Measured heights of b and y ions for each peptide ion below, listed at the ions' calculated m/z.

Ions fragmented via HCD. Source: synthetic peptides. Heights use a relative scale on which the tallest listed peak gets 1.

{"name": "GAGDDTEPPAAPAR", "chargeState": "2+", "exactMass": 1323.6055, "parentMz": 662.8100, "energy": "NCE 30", "ms2": [[129.066,0.03,"b2"],[175.119,0.02,"y1"],[301.114,0.03,"b4"],[340.198,0.14,"y7++"],[343.209,0.09,"y3"],[414.246,0.05,"y4"],[416.141,0.05,"b5"],[517.189,0.01,"b6"],[582.336,0.09,"y6"],[646.231,0.07,"b7"],[679.389,1.00,"y7"],[808.431,0.10,"y8"],[909.479,0.08,"y9"],[1024.506,0.07,"y10"],[1196.554,0.02,"y12"]]}

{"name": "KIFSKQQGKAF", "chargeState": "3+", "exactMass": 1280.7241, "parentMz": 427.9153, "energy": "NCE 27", "ms2": [[166.086,0.24,"y1"],[237.123,0.14,"y2"],[242.186,0.05,"b2"],[302.694,0.01,"b5++"],[339.682,0.03,"y6++"],[365.218,0.03,"y3"],[366.724,0.02,"b6++"],[389.255,0.03,"b3"],[403.730,0.09,"y7++"],[422.240,0.84,"y4"],[447.246,0.19,"y8++"],[459.264,0.04,"b8++"],[476.287,0.03,"b4"],[520.780,1.00,"y9++"],[523.311,0.06,"b9++"],[550.298,0.13,"y5"],[558.830,0.09,"b10++"],[577.322,0.58,"y10++"],[604.382,0.08,"b5"],[678.357,0.06,"y6"],[806.452,0.06,"y7"],[893.484,0.16,"y8"],[917.520,0.04,"b8"],[1040.552,0.03,"y9"]]}

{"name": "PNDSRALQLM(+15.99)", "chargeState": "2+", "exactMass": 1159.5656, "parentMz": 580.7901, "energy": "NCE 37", "ms2": [[166.053,1.00,"y1"],[212.103,0.14,"b2"],[279.137,0.27,"y2"],[321.154,0.02,"b6++"],[327.130,0.06,"b3"],[377.696,0.08,"b7++"],[441.725,0.18,"b8++"],[498.267,0.03,"b9++"],[570.263,0.09,"b5"],[641.300,0.09,"b6"],[754.384,0.29,"b7"],[834.450,0.07,"y7"],[882.443,0.53,"b8"],[949.477,0.10,"y8"],[995.527,0.13,"b9"],[1063.520,0.18,"y9"]]}

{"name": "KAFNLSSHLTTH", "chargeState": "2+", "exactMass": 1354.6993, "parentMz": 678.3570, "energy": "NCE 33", "ms2": [[156.077,1.00,"y1"],[200.139,0.07,"b2"],[257.124,0.23,"y2"],[347.208,0.07,"b3"],[358.172,0.16,"y3"],[443.233,0.06,"b8++"],[448.235,0.01,"y8++"],[461.251,0.02,"b4"],[471.256,0.07,"y4"],[499.775,0.02,"b9++"],[505.257,0.02,"y9++"],[550.298,0.02,"b10++"],[574.335,0.03,"b5"],[578.791,0.04,"y10++"],[600.822,0.01,"b11++"],[608.315,0.06,"y5"],[614.309,0.02,"y11++"],[661.367,0.02,"b6"],[695.347,0.05,"y6"],[748.399,0.03,"b7"],[782.379,0.11,"y7"],[885.458,0.05,"b8"],[895.463,0.05,"y8"],[998.542,0.05,"b9"],[1009.506,0.05,"y9"],[1099.589,0.03,"b10"],[1156.575,0.05,"y10"],[1200.637,0.03,"b11"],[1227.612,0.03,"y11"]]}

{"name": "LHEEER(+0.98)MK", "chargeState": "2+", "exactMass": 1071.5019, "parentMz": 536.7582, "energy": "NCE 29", "ms2": [[147.113,0.30,"y1"],[251.150,1.00,"b2"],[278.153,0.51,"y2"],[380.193,0.19,"b3"],[435.238,0.03,"y3"],[463.705,0.02,"b7++"],[480.216,0.70,"y7++"],[509.235,0.56,"b4"],[564.281,0.02,"y4"],[638.278,0.10,"b5"],[693.324,0.07,"y5"],[822.366,0.52,"y6"]]}

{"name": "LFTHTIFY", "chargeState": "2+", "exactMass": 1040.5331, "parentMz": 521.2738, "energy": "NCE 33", "ms2": [[182.081,1.00,"y1"],[261.160,0.05,"b2"],[329.150,0.22,"y2"],[499.266,0.05,"b4"],[600.314,0.44,"b5"],[713.398,0.14,"b6"],[781.388,0.05,"y6"],[860.466,0.15,"b7"]]}

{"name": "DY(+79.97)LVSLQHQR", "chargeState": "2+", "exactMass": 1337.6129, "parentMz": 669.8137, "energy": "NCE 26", "ms2": [[175.119,0.11,"y1"],[303.178,0.12,"y2"],[359.064,0.46,"b2"],[384.709,0.04,"y6++"],[434.243,0.05,"y7++"],[440.236,0.19,"y3"],[472.148,0.70,"b3"],[490.785,0.20,"y8++"],[568.295,0.28,"y4"],[571.216,0.20,"b4"],[612.300,0.15,"y9++"],[658.248,0.04,"b5"],[681.379,0.20,"y5"],[768.411,1.00,"y6"],[771.332,0.02,"b6"],[867.480,0.32,"y7"],[899.391,0.02,"b7"],[980.564,0.11,"y8"],[1036.450,0.05,"b8"],[1164.509,0.04,"b9"]]}

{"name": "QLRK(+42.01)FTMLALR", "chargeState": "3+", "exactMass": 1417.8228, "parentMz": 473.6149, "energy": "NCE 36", "ms2": [[175.119,0.48,"y1"],[242.150,0.02,"b2"],[288.203,0.15,"y2"],[359.240,0.68,"y3"],[398.251,0.37,"b3"],[408.740,0.02,"b6++"],[472.324,1.00,"y4"],[511.297,0.08,"y8++"],[568.357,0.07,"b4"],[589.347,0.14,"y9++"],[603.365,0.63,"y5"],[645.889,0.09,"y10++"],[704.412,0.26,"y6"],[715.425,0.06,"b5"],[816.473,0.09,"b6"],[851.481,0.03,"y7"],[947.513,0.03,"b7"]]}

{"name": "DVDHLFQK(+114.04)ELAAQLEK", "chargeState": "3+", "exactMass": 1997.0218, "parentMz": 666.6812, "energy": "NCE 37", "ms2": [[147.113,0.33,"y1"],[215.103,0.10,"b2"],[276.155,0.24,"y2"],[389.239,0.44,"y3"],[467.188,0.92,"b4"],[517.298,0.17,"y4"],[580.273,1.00,"b5"],[588.335,0.58,"y5"],[659.372,0.94,"y6"],[727.341,0.74,"b6"],[741.373,0.05,"b12++"],[772.456,0.81,"y7"],[855.400,0.78,"b7"],[901.499,0.42,"y8"],[1097.537,0.05,"b8"],[1143.637,0.08,"y9"],[1226.580,0.06,"b9"]]}

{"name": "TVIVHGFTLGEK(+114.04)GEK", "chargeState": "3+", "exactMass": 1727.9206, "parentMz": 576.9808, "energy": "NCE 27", "ms2": [[147.113,0.05,"y1"],[201.123,0.27,"b2"],[314.207,0.03,"b3"],[333.177,0.04,"y3"],[352.682,0.03,"y5++"],[381.193,0.07,"y6++"],[428.240,0.02,"b8++"],[437.735,0.05,"y7++"],[550.335,0.02,"b5"],[575.315,0.07,"y4"],[658.833,0.39,"y11++"],[704.357,0.07,"y5"],[708.367,0.22,"y12++"],[754.425,0.06,"b7"],[761.379,0.43,"y6"],[764.910,1.00,"y13++"],[814.444,0.09,"y14++"],[855.472,0.12,"b8"],[874.463,0.09,"y7"],[975.511,0.07,"y8"],[1122.579,0.03,"y9"],[1179.600,0.11,"y10"]]}

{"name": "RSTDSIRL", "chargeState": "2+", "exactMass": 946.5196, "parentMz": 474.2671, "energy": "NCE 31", "ms2": [[132.102,0.10,"y1"],[244.140,0.04,"b2"],[274.127,0.02,"b5++"],[288.203,0.06,"y2"],[345.188,0.06,"b3"],[396.217,0.03,"y7++"],[401.287,0.05,"y3"],[408.720,0.46,"b7++"],[460.215,1.00,"b4"],[488.319,0.80,"y4"],[547.247,0.59,"b5"],[603.346,0.07,"y5"],[660.331,0.38,"b6"],[704.394,0.13,"y6"],[791.426,0.33,"y7"]]}

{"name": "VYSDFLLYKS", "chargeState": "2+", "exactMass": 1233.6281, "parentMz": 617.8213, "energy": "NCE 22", "ms2": [[106.050,0.02,"y1"],[234.145,0.15,"y2"],[263.139,0.49,"b2"],[350.171,0.08,"b3"],[397.208,0.12,"y3"],[465.198,0.05,"b4"],[510.292,0.11,"y4"],[565.300,0.05,"b9++"],[568.287,0.06,"y9++"],[612.266,0.04,"b5"],[623.376,0.07,"y5"],[725.350,0.07,"b6"],[770.445,0.06,"y6"],[838.435,0.07,"b7"],[885.472,0.12,"y7"],[972.504,1.00,"y8"],[1001.498,0.07,"b8"],[1135.567,0.17,"y9"]]}

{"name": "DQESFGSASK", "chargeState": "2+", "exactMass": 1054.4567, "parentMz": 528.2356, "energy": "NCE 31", "ms2": [[147.113,0.10,"y1"],[234.145,0.25,"y2"],[244.093,0.74,"b2"],[305.182,0.16,"y3"],[373.135,0.13,"b3"],[392.214,0.13,"y4"],[449.235,0.55,"y5"],[460.167,0.02,"b4"],[596.304,0.41,"y6"],[683.336,0.86,"y7"],[812.378,1.00,"y8"],[940.437,0.02,"y9"]]}